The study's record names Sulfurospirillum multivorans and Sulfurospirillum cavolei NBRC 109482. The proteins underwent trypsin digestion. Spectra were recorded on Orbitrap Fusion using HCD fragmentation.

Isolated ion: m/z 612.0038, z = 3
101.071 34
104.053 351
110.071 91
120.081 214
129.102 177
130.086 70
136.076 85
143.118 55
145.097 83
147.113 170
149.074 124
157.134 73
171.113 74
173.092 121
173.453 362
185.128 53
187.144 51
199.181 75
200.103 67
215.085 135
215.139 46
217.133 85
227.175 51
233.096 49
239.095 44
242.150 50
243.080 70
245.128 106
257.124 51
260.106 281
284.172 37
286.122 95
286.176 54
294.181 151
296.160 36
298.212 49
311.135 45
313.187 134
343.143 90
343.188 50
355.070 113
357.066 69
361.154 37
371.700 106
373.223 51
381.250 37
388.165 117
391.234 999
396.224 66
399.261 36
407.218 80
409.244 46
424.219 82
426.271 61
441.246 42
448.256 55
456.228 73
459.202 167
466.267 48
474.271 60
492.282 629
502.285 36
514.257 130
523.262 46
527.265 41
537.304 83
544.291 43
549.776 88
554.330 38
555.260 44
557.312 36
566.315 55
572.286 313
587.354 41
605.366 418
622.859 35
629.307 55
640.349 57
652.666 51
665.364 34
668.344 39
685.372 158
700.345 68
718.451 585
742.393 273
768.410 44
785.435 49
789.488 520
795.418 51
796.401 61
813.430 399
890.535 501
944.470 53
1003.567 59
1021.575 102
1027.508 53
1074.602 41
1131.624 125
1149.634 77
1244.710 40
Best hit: MQQALLGAMTALITPFK, probability 0.99
Modifications: none | Elemental formula: C83H140N20O22S2 | Mass error: +0.2 ppm | Intensity explained: 78% | Protein: 4-hydroxy-tetrahydrodipicolinate synthase (dapA, A0AA86DZF3) | Taxon: Sulfurospirillum multivorans | Neutral mass: 1832.990 Da | Order not fixed by the main ion series: M1-Q2
Identified fragments: 101.071 Imm-Q, 104.053 Imm-M, 120.081 Imm-F, 129.102 y1-H2O, 130.086 y1-NH3, 143.118 int. LG-CO, 145.097 int. TA-CO, 147.113 y1, 157.134 int. AL-CO, 171.113 int. LG, 173.092 int. TA, 185.128 int. AL, 187.144 int. IT-CO, 199.181 int. LL-CO, 200.103 int. QA, 215.085 int. MT-H2O, 215.139 int. IT, 217.133 int. PF-CO, 227.175 int. LL, 233.096 int. MT, 242.150 int. LGA, 243.080 b2-NH3, 245.128 int. PF, 257.124 int. QQ, 260.106 b2, 286.176 int. TAL, 294.181 y2, 298.212 int. ALL, 313.187 int. QAL, 361.154 int. GAMT, 373.223 y3-H2O, 388.165 b3, 391.234 y3, 399.261 int. TALI, 426.271 int. QALL, 441.246 int. QQAL, 459.202 b4, 474.271 y4-H2O, 492.282 y4, 502.285 y9-H2O(2+), 544.291 a5, 555.260 b5-NH3, 566.315 y11-H2O(2+), 572.286 b5, 587.354 y5-H2O, 605.366 y5, 622.859 y12-H2O(2+), 668.344 b6-NH3, 685.372 b6, 718.451 y6, 742.393 b7, 785.435 a8, 789.488 y7, 795.418 b8-H2O, 796.401 b8-NH3, 813.430 b8, 890.535 y8, 944.470 b9, 1003.567 y9-H2O, 1021.575 y9, 1027.508 b10-H2O, 1074.602 y10-H2O, 1131.624 y11-H2O, 1149.634 y11, 1244.710 y12-H2O